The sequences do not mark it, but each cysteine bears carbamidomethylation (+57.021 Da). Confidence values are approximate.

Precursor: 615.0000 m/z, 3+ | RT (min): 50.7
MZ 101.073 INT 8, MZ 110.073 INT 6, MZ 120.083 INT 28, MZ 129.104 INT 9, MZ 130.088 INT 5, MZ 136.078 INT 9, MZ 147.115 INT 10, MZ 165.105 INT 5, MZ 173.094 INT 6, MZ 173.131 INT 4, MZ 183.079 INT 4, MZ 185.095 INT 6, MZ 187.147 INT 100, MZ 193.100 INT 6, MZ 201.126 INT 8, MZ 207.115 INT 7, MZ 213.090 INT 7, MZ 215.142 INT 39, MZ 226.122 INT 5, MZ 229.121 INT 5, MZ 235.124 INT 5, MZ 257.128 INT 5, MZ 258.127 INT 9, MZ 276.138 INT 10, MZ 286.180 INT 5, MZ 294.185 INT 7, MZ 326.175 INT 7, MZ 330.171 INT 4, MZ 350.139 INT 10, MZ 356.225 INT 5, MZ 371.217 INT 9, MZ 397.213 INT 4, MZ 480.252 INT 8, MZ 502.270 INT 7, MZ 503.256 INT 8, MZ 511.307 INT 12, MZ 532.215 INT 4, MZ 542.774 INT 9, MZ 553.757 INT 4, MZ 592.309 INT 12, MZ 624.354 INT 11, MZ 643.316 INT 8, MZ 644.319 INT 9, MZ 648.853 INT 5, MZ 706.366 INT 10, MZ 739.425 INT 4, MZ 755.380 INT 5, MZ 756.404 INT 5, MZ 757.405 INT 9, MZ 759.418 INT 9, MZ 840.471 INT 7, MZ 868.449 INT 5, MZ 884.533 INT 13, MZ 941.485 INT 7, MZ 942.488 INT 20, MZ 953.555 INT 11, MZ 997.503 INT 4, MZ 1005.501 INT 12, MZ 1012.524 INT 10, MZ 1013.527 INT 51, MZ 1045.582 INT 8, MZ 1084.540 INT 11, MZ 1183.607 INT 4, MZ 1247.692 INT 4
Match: DPLAAQPHEPDVTALIR - 90%
Molecular formula: C81H131N23O26 | Calculated monoisotopic mass: 1841.9636 Da | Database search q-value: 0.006 | Observed mass: 1841.978 Da
Peak labels: y8 at 884.533, y11 at 1247.692, y11(2+) at 624.354, y14(2+) at 759.418, b2 at 213.090, b3 at 326.175, b4 at 397.213, a2 at 185.095, imm(Q) at 101.073, imm(H) at 110.073
Likely co-fragmented peptide: TLAGQLYGEFK (2+, m/z 613.83): y1 at 147.115, b2 at 215.142, b3 at 286.180, y2 at 294.185, y4 at 480.252, y5 at 643.316, y6 at 756.404, y8 at 941.485, y9 at 1012.524

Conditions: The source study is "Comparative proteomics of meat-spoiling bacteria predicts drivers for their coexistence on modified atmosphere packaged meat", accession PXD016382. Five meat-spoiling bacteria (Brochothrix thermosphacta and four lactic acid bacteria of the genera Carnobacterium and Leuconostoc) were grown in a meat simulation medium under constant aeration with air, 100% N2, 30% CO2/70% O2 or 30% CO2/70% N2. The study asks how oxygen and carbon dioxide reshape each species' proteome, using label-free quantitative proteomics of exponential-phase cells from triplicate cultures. Conditions of this sample: material: bacterial cells; medium: meat simulation medium; time: exponential growth phase. Digestion: trypsin. Spectra from Q Exactive HF-X, fragmentation method HCD.